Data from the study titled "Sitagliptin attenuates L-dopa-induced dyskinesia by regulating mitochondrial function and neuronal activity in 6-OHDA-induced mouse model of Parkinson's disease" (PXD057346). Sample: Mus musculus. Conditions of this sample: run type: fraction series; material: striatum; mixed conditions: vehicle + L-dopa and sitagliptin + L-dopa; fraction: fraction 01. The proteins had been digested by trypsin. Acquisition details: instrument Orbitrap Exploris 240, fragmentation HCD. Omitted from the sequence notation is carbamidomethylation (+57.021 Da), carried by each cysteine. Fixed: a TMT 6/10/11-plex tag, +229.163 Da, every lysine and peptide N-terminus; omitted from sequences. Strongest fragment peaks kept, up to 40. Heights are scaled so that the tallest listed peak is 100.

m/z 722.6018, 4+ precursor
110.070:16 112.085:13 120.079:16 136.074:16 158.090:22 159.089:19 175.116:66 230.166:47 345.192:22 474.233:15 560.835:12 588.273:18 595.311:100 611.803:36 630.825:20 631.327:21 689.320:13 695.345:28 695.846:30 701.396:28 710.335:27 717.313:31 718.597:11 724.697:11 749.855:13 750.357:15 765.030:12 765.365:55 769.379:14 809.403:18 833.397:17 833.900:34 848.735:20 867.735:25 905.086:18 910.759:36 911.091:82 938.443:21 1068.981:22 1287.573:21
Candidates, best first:
* DENEWKEFEQREVDYSGLR, probability 99%
Formula: C121[13C]8H193N31[15N]2O42
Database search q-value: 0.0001
Protein: Protein CDV3 (Cdv3, Q4VAA2)
Location: 106-124
Protein's organism: Mus musculus
Fragment ions:
ion	m/z
y1	175.12
y5	595.31
y6	710.34
y7	809.40
y8	938.44
y10(2+)	611.80
y12(2+)	749.86
b1	345.19
b2	474.23
b3	588.27
b4	717.31
b6(2+)	630.83
b7(2+)	695.35
b9(2+)	833.40
b14(3+)	765.03
y1-NH3	158.09
a4	689.32
R-NH3 immonium	112.09
F immonium	120.08
Y immonium	136.07
W immonium	159.09
whole tag	230.17
b6(2+) isotope	631.33
b7(2+) isotope	695.85
y12(2+) isotope	750.36
b9(2+) isotope	833.90